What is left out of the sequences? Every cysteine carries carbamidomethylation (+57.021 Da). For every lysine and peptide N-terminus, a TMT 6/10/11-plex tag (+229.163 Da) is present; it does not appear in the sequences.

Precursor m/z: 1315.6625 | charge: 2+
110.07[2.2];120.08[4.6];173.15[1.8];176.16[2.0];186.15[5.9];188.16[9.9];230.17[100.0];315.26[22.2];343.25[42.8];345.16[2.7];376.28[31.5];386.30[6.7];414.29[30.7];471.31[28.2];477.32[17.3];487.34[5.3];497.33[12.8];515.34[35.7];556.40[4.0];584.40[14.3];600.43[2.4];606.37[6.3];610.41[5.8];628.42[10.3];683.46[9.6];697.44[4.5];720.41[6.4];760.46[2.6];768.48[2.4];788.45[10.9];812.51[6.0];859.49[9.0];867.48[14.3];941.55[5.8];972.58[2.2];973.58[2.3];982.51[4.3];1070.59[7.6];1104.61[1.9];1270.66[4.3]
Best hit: LATICALCNDSSLDFNETK [99%]
Modifications: only the fixed ones
Share of listed intensity explained: 78%
Backbone bonds with an ion: 13 of 18
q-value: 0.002
From protein: Sarcoplasmic/endoplasmic reticulum calcium ATPase 1 (Atp2a1, Q8R429)
Residues: 413-431
Cleavage: one end was not made by the enzyme
Assignments: [(376.28, "y1 +K"), (477.32, "y2 +T"), (606.37, "y3 +E"), (720.41, "y4 +N"), (867.48, "y5 +F"), (982.51, "y6 +D"), (343.25, "b1 +L"), (414.29, "b2 +A"), (515.34, "b3 +T"), (628.42, "b4 +I"), (788.45, "b5 +C"), (859.49, "b6 +A"), (972.58, "b7 +L"), (497.33, "b3-H2O"), (610.41, "b4-H2O"), (315.26, "a1"), (386.30, "a2"), (487.34, "a3"), (600.43, "a4"), (760.46, "a5"), (345.16, "int. ICA"), (120.08, "F immonium"), (230.17, "cleaved tag"), (973.58, "b7 isotope")]

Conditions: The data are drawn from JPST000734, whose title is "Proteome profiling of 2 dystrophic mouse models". The biological source of the sample is Mus musculus. Recorded for this sample: strain: C57BL/6 background; material: tibialis anterior muscle; health: mixed: healthy and Duchenne muscular dystrophy models; time: 80 weeks of age; multiplexed genotypes: wild type, mdx, mdx52 (3 mice each); fraction: IEF fraction 21. Peptides were generated by digestion with trypsin. Peptides were fragmented with HCD and the spectra were recorded on Q Exactive.